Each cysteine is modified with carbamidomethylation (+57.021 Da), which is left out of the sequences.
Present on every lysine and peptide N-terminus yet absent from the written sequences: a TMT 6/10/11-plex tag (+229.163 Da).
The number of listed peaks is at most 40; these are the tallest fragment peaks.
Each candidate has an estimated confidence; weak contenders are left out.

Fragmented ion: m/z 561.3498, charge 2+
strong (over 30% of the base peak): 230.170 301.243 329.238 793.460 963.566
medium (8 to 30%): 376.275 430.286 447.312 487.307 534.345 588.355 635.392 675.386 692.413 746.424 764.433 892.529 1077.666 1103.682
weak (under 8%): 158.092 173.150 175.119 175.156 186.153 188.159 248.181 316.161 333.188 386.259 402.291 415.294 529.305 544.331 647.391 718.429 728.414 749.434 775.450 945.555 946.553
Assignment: VTGTSAK [99%]
PTMs: only the fixed ones; Formula: C43[13C]8H90N10[15N]2O15; Mass error: -0.6 ppm; Bond coverage: 6 of 6; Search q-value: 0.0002; Taxon: Staphylococcus aureus; Neutral mass: 1120.685 Da; Order not shown by the fragments: none
Identified fragments:
* 230.170 = whole tag
* 301.243 = a1
* 329.238 = b1
* 376.275 = y1
* 402.291 = a2
* 430.286 = b2
* 447.312 = y2
* 487.307 = b3
* 534.345 = y3
* 588.355 = b4
* 635.392 = y4
* 647.391 = a5
* 675.386 = b5
* 692.413 = y5
* 718.429 = a6
* 728.414 = b6-H2O
* 746.424 = b6
* 775.450 = y6-H2O
* 793.460 = y6

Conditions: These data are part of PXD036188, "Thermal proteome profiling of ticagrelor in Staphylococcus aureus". The sample comes from Staphylococcus aureus. Digestion: trypsin. Recorded on Q Exactive.